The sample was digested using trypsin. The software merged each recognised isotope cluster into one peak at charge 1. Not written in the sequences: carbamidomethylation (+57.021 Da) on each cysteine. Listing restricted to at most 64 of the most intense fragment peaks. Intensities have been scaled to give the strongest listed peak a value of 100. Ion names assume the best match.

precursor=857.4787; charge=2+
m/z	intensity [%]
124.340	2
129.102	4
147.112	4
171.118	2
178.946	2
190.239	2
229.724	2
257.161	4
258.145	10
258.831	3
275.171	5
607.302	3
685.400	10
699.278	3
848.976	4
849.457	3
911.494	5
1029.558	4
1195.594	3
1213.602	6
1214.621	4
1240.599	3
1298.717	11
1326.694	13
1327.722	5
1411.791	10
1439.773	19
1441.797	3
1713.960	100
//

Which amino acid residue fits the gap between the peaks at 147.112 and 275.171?
The residue matching the gap of 128.059 is glutamine (Q), residue mass 128.059.

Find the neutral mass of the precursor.
Applying (m/z − 1.00728) × 2 yields 1712.943 Da.

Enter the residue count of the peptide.
It has 15 residues.

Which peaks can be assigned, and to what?
1439.773 b13, 1326.694 b12, 1298.717 y11, 258.145 y2-NH3, 1411.791 a13, 685.400 b6, 1213.602 b11, 275.171 y2, 911.494 b8, 1029.558 y9, 129.102 y1-H2O, 147.112 y1, 257.161 y2-H2O, 848.976 p-NH3++, 607.302 b11++, 1195.594 b11-H2O

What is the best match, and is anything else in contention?
STINRIPETNSLLQK
Confidence in the match: 0.99

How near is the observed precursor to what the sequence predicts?
The deviation from the calculated m/z of 857.4783 is +0.4 ppm.